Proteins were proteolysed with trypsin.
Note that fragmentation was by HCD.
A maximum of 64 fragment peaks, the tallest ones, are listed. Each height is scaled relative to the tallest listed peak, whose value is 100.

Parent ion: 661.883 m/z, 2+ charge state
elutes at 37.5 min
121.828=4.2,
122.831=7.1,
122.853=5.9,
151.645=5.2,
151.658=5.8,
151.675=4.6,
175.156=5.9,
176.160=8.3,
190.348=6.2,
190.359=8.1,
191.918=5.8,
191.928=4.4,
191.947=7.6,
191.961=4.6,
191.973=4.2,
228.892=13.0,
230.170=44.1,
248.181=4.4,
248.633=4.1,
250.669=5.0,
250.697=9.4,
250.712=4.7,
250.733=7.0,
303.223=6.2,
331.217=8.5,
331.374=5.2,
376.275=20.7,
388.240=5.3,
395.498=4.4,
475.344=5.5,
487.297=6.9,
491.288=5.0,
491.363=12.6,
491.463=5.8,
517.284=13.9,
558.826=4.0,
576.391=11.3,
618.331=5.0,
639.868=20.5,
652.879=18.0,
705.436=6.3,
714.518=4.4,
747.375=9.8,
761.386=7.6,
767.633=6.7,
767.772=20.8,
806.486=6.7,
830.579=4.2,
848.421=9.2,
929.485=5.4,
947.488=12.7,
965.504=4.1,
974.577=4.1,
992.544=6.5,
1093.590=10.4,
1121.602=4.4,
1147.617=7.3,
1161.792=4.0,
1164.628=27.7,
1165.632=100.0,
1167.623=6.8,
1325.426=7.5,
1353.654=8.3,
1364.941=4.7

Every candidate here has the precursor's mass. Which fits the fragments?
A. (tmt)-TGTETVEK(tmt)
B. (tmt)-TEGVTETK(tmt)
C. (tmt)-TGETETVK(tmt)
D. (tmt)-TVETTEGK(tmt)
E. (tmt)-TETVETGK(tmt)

The answer is C.

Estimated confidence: 99%
Labelled peaks:
230.17  tag ion
303.22  a1
331.22  b1
376.28  y1
388.24  b2
475.34  y2
517.28  b3
576.39  y3
618.33  b4
652.88  precursor-H2O++
705.44  y4
747.38  b5
806.49  y5
848.42  b6
929.49  b7-H2O
947.49  b7
992.54  y7